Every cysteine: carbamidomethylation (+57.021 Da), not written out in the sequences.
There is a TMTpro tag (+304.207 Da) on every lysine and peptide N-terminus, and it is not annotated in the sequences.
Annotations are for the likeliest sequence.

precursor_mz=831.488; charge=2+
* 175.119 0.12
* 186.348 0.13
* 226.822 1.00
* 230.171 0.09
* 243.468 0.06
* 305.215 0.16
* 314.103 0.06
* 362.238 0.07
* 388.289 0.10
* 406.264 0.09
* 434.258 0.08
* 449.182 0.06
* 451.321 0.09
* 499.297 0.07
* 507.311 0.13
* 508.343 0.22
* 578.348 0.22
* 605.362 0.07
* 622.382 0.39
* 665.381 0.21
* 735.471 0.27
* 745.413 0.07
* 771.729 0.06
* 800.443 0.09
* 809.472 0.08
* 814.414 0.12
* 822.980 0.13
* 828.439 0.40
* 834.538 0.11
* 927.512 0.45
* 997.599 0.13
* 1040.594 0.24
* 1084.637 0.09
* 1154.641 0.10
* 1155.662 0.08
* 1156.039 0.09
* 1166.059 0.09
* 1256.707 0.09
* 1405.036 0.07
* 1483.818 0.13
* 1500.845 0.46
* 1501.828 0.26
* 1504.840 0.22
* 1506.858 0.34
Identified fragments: b6 927.51, b5 828.44, y3 622.38, y4 735.47, b7 1040.59, y2 508.34, b3 578.35, b4 665.38, intact tag 305.22, b2 507.31, precursor-NH3++ 822.98, y6 997.60, y5 834.54, b8 1154.64, b1 406.26, y7 1084.64, a5 800.44, y1 451.32, y9 1256.71, y8 1155.66, y6++ 499.30, y3-NH3 605.36
Interpretation: TTASYVINGK
Assignment confidence: 99%
Competing matches: nothing close
Calculated mass: 1660.9645 Da
Share of listed intensity explained: 50%
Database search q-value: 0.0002
Residues whose order the peaks leave open: none

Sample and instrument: Proteins were cut into peptides with trypsin. Source instrument: Orbitrap Fusion Lumos.